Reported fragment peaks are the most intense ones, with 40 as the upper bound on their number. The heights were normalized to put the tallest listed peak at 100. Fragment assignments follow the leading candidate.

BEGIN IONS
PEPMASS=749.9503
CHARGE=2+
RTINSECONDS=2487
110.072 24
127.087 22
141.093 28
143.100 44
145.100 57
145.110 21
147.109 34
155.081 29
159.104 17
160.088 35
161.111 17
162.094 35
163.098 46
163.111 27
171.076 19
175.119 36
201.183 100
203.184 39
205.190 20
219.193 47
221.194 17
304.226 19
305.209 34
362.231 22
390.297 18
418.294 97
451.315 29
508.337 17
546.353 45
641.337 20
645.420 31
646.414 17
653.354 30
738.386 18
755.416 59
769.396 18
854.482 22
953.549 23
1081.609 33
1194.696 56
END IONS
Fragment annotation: 175.119 y1 +R, 755.416 y7, 854.482 y8 +V, 953.549 y9 +V, 1081.609 y10 +Q, 418.294 b1 +[iTRAQ8plex]-L, 546.353 b2 +Q, 645.420 b3 +V, 641.337 y6-NH3, 738.386 y7-NH3, 390.297 a1
Best hit: [iTRAQ8plex]-LQVVPVAANQR - 99%
Modifications: an iTRAQ 8-plex tag on the N-terminus | Chemical formula: C59[13C]7H115N20[15N]O18 | Monoisotopic mass: 1497.8934 Da | Mass error: -4.9 ppm | Share of listed intensity explained: 30% | Species: Homo sapiens | Observed mass: 1497.886 Da | Residues the ladder does not order: P5-Q10

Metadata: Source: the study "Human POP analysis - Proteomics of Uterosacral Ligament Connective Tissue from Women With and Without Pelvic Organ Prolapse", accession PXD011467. Species: Homo sapiens. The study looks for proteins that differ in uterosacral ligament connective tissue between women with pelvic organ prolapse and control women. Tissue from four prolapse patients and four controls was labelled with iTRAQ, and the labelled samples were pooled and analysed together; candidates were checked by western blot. The digesting enzyme was trypsin. The peptides were measured on Q Exactive.